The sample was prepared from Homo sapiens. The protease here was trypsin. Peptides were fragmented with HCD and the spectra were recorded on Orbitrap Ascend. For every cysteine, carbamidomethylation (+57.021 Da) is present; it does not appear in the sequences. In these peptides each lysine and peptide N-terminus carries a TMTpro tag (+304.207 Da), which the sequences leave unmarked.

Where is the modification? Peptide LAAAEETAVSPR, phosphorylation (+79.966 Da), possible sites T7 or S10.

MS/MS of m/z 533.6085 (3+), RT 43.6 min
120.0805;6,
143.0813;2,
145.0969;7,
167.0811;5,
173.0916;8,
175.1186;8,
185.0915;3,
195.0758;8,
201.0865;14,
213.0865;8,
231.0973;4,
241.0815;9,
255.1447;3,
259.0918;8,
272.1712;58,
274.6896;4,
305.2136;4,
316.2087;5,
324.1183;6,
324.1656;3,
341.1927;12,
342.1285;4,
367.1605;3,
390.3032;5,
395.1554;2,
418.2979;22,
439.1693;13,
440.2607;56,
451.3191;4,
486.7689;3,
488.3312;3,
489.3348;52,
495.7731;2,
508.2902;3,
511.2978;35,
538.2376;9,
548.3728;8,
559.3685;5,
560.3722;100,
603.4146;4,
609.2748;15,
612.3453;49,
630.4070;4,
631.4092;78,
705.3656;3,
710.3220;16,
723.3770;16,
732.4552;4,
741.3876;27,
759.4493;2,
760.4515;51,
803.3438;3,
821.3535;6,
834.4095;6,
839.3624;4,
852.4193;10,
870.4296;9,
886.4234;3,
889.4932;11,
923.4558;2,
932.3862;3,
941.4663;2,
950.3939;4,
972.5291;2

The modification is assigned to S10: LAAAEETAVS[Phospho]PR. Supporting ion data: y3 at 439.1693, y4 at 538.2376 and y5 at 609.2748. Fit: S10, not T7.

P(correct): 99%
Fragment ions: AA internal = 143.0813, TA-CO internal = 145.0969, TA internal = 173.0916, y1 = 175.1186, AE internal = 201.0865, ET-H2O internal = 213.0865, ET internal = 231.0973, EE-H2O internal = 241.0815, y2-NH3 = 255.1447, EE internal = 259.0918, y2 = 272.1712, cleaved tag = 305.2136, y3-H3PO4 = 341.1927, a1 = 390.3032, b1 = 418.2979, y3 = 439.1693, y4-H3PO4 = 440.2607, b2 = 489.3348, y5-H3PO4 = 511.2978, y4 = 538.2376, b3 = 560.3722, a4 = 603.4146, y5 = 609.2748, y6-H3PO4 = 612.3453, b4 = 631.4092, y6 = 710.3220, a5 = 732.4552, y7-H3PO4 = 741.3876, b5 = 760.4515, y7-H2O = 821.3535, y7 = 839.3624, y8-H3PO4 = 870.4296, b6 = 889.4932, y9-H3PO4 = 941.4663, y8-H2O = 950.3939, b7-H2O = 972.5291